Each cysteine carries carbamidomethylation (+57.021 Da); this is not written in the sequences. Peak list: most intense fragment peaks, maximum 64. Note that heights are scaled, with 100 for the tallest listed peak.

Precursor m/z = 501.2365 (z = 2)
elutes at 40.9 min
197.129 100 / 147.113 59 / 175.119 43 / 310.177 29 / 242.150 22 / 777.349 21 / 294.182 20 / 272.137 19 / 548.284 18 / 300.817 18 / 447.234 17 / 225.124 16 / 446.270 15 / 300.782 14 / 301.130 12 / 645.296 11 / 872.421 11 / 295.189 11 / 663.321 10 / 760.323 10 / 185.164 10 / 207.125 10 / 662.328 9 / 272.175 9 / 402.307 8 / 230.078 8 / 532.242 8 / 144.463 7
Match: [Gln->pyro-Glu]-QIDNTHYK
Certainty: 99%
Next best: none
Modifications: cyclisation to pyroglutamate on the N-terminus
Calculated monoisotopic mass: 1000.4614 Da
Precursor error: -3.0 ppm
Intensity explained: 59%
Bond coverage: 6 of 7
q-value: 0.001
From protein: Aldehyde oxidase 1 (Aox1, Q9Z0U5)
Protein positions: 953-960
Protein's organism: Rattus norvegicus
Peak identities:
- y1, 147.113
- a2, 197.129
- b2, 225.124
- internal-DN, 230.078
- internal-HY, 301.130
- y2, 310.177
- y3, 447.234
- y4, 548.284
- y5-17, 645.296
- y5, 662.328
- y6-17, 760.323
- y6, 777.349
- y7-18, 872.421

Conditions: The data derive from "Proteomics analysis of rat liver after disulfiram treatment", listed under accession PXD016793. Organism of origin: Rattus norvegicus. Sample details: strain: Sprague-Dawley; material: liver; treatment: none (standard diet alone); dose: 0 mg/kg body weight; medium: standard diet; time: 12 weeks. The digest was prepared with trypsin. Instrument used: Q Exactive. Fragmentation used: HCD.